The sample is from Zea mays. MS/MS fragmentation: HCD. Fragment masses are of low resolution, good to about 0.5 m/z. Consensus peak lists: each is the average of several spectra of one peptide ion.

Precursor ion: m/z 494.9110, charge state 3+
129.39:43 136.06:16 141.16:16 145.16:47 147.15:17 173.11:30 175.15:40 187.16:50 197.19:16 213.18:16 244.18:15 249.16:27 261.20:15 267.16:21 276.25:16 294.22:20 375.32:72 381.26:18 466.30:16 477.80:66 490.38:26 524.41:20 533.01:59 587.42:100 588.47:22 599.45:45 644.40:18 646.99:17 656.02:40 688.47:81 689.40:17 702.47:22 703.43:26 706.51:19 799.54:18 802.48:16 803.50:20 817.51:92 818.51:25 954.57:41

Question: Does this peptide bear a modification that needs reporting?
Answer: The answer is no.

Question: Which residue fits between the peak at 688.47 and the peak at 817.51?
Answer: The observed gap, 129.04, agrees with the residue mass of glutamate (E), 129.04.

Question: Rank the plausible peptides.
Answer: ATLDQHETPDVTR
How sure: 0.99
Other contenders: -

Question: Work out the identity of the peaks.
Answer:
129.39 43 n/a
136.06 16 n/a
141.16 16 n/a
145.16 47 a2
147.15 17 n/a
173.11 30 b2
175.15 40 y1
187.16 50 n/a
197.19 16 n/a
213.18 16 n/a
244.18 15 n/a
249.16 27 n/a
261.20 15 n/a
267.16 21 n/a
276.25 16 y2
294.22 20 y5 2+
375.32 72 y3
381.26 18 n/a
466.30 16 n/a
477.80 66 y8 2+
490.38 26 y4
524.41 20 n/a
533.01 59 n/a
587.42 100 y5
588.47 22 y5 13C
599.45 45 y10 2+
644.40 18 n/a
646.99 17 n/a
656.02 40 y11 2+
688.47 81 y6
689.40 17 y6 13C
702.47 22 n/a
703.43 26 n/a
706.51 19 y12 2+
799.54 18 y7-H2O
802.48 16 n/a
803.50 20 n/a
817.51 92 y7
818.51 25 y7 13C
954.57 41 y8

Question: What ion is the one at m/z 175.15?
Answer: The ion at m/z 175.15 is y1, corresponding to the last residue (R), charge 1+.

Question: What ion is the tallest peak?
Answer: That's y5 at m/z 587.42, in other words the last 5 residues (PDVTR), charge 1+.

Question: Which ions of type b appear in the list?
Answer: b2.

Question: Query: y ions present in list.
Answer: y1, y2, y3, y4, y5, y6, y7, y8, y10, y11 and y12.